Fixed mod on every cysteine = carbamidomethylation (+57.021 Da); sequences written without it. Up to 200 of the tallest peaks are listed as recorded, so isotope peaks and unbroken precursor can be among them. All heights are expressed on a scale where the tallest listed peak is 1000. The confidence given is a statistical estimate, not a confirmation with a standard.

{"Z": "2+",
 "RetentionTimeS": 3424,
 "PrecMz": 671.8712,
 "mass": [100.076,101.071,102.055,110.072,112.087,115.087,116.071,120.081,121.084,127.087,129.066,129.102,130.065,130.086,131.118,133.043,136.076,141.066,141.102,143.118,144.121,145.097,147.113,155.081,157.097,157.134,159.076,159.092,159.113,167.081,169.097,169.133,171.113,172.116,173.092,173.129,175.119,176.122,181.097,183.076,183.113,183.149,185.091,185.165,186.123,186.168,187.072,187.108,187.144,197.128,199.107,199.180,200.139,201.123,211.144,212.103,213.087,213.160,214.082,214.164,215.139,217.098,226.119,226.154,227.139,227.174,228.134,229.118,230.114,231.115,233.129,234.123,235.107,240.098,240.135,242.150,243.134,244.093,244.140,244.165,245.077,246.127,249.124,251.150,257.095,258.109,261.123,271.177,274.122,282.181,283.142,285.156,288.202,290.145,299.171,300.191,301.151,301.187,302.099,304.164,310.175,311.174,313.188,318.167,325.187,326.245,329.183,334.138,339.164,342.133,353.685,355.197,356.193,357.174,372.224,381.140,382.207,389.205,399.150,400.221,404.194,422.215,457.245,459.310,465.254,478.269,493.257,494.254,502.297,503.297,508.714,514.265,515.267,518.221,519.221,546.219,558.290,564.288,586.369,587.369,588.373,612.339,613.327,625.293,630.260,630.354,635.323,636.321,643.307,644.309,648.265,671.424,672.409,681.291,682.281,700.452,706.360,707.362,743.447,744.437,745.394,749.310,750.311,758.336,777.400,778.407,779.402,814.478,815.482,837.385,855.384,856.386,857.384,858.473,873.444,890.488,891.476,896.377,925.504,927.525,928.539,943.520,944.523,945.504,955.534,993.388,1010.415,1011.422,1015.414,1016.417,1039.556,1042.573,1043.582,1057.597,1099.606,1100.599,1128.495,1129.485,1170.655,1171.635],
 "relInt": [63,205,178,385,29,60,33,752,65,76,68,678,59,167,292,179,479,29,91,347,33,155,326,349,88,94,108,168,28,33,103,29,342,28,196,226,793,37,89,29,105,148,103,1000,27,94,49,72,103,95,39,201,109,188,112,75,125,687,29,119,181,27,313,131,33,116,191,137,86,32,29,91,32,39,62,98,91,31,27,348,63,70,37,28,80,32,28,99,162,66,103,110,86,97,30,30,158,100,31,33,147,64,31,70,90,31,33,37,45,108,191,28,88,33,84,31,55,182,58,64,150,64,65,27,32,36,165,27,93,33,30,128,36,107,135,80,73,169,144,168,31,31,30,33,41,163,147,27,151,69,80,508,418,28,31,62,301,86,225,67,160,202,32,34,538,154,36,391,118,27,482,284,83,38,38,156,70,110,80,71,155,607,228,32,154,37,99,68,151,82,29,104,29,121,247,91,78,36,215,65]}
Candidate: ATAGVEALQLVDR
Estimated probability: 0.99
Alternatives: none
Mods: none
Formula: C57H99N17O20
Share of listed intensity explained: 22%
From protein: Prolyl 3-hydroxylase 2 (P3H2, Q8IVL5)
Location: 193-205
Residues whose order the peaks leave open: A1-T2, L10-V11
Peak annotations: 101.071 = Q immonium, 102.055 = E immonium, 112.087 = R-NH3 immonium, 145.097 = a2, 155.081 = b2-H2O, 173.092 = b2, 175.119 = y1, 176.122 = y1+i, 212.103 = int TAG-H2O, 226.119 = b3-H2O, 228.134 = int AGV, 230.114 = int TAG, 231.115 = int TAG+i, 283.142 = b4-H2O, 290.145 = y2, 301.151 = b4, 313.188 = int ALQ, 329.183 = int TAGV, 357.174 = int AGVE, 372.224 = y6²⁺, 382.207 = b5-H2O, 400.221 = b5, 502.297 = y4, 503.297 = y4+i, 612.339 = y5-H2O, 613.327 = y5-NH3, 630.354 = y5, 743.447 = y6, 814.478 = y7, 815.482 = y7+i, 925.504 = y8-H2O, 943.520 = y8, 944.523 = y8+i, 1099.606 = y10, 1170.655 = y11
Probably mixed in: LVICPDEGFYK, charge 2, m/z 670.83; its peaks: 147.113 = y1, 213.160 = b2, 310.175 = y2, 326.245 = b3, 457.245 = y3, 514.265 = y4, 643.307 = y5, 758.336 = y6, 855.384 = y7, 1015.414 = y8, 1128.495 = y9

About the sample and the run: Sample source (organism): Homo sapiens. The sample: strain: UM-UC-3; material: cultured cells; genotype: empty vector control; health: urothelial carcinoma; medium: DMEM GlutaMAX with 10% fetal calf serum. The peptides result from digestion with trypsin. The peptide ions were fragmented by HCD; the mass spectrometer was Q Exactive.